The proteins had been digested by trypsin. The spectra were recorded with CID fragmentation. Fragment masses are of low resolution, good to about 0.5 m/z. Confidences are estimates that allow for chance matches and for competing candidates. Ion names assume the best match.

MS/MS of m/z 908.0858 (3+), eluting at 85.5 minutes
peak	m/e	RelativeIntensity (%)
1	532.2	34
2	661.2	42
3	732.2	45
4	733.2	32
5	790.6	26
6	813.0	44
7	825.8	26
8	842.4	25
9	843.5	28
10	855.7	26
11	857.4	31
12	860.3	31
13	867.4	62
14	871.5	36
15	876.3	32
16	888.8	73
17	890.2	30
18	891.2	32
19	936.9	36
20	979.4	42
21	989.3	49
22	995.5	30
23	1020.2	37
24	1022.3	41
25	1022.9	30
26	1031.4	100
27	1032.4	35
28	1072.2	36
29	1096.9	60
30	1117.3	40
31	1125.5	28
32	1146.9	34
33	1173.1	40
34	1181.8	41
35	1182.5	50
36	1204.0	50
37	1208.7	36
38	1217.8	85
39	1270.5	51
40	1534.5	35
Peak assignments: 532.2 = y5, 661.2 = y6 +E, 732.2 = y7 +A, 860.3 = y8 +Q, 989.3 = y9 +E, 1117.3 = y11 +GA, 1022.3 = y19^2, 1072.2 = y20^2 +V, 1204.0 = y22^2 +TY, 1534.5 = b13, 867.4 = b16^2 +AGA, 1031.4 = b19^2 +EQA, 1146.9 = b21^2 +ET, 1181.8 = b22^2 +A, 1217.8 = b23^2 +A
First choice: AIMTYVSCFYHAFAGAEQAETAANR (0.99)
Modifications: none
Mass error: +1.5 ppm
Intensity explained: 44%
Measured neutral mass: 2721.236 Da
Residues whose order the peaks leave open: A1-M3, T4-Y5, S7-F13, G15-A16, N24-R25